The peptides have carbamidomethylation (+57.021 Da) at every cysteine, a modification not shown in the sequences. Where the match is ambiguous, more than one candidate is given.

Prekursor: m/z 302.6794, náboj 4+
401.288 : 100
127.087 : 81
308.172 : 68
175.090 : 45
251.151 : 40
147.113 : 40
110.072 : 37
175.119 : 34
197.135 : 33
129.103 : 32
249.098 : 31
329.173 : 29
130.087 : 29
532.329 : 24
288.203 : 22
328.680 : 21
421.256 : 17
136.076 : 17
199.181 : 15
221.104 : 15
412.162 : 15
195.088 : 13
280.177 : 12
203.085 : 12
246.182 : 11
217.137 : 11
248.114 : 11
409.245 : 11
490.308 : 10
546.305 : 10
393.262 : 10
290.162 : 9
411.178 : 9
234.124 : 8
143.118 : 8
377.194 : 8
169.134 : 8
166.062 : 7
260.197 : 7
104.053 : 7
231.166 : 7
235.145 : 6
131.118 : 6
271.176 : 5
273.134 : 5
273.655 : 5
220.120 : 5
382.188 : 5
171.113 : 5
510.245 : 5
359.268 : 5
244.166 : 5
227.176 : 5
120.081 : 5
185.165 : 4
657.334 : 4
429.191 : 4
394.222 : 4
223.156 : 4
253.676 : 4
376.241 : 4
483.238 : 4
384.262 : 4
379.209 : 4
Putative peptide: LHGLLQHYVK, 99%
Calculated monoisotopic mass: 1206.6873 Da
Explained intensity: 38%
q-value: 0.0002
Assigned peaks: b3 at 308.17, b2 at 251.15, y1 at 147.11, imm(H) at 110.07, y1-H2O at 129.10, y5-NH3++ at 329.17, y1-NH3 at 130.09, b4 at 421.26, imm(Y) at 136.08, a3 at 280.18, y2 at 246.18, y3 at 409.25, y4 at 546.31, a4 at 393.26, b3-H2O at 290.16, y4++ at 273.66, y5-NH3 at 657.33, int QHY at 429.19, a2 at 223.16, int LQH at 379.21

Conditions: The sample is from Plasmodium falciparum 3D7. The protease used was trypsin. Tandem mass spectra were obtained on Q Exactive Plus.